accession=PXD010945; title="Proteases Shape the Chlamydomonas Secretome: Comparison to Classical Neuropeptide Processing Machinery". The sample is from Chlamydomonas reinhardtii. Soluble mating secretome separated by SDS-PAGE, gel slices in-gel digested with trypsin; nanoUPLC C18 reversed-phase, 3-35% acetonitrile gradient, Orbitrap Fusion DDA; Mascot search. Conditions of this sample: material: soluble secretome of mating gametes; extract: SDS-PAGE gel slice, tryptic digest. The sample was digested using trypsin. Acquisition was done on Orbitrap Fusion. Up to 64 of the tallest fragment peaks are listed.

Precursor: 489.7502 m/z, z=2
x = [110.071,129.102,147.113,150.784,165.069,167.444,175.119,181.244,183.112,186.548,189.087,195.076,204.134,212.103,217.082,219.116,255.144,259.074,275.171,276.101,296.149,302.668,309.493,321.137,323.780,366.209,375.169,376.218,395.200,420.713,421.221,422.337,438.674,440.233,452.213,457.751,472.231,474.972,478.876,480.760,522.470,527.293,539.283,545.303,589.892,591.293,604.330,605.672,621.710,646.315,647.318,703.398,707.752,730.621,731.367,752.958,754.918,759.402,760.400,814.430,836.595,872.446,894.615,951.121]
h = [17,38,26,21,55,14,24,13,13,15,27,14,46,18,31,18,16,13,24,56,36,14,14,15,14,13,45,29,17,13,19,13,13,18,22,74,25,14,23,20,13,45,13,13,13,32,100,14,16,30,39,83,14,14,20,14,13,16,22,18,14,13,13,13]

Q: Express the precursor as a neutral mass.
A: With 1.00728 as the proton mass, (m/z − 1.00728) × 2 = 977.486 Da.

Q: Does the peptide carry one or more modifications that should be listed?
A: Yes, it bears oxidation on M1.

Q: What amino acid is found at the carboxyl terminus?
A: Lysine, K.

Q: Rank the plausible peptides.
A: M[Oxidation]QVLDTAGK (0.99)

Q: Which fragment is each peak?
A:
y1-18	129.10
y1	147.11
y2	204.13
b2-64	212.10
b2-17	259.07
y3	275.17
b2	276.10
y6^2	302.67
b3	375.17
y4	376.22
parent-64^2	457.75
b5-64	539.28
y6	604.33
y7	703.40
y8-17	814.43

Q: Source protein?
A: Dihydrolipoyl dehydrogenase (CHLRE_01g016514v5, A0A2K3E5S1), residues 391 to 399.

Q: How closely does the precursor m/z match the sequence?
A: +0.7 ppm, based on a calculated m/z of 489.7499.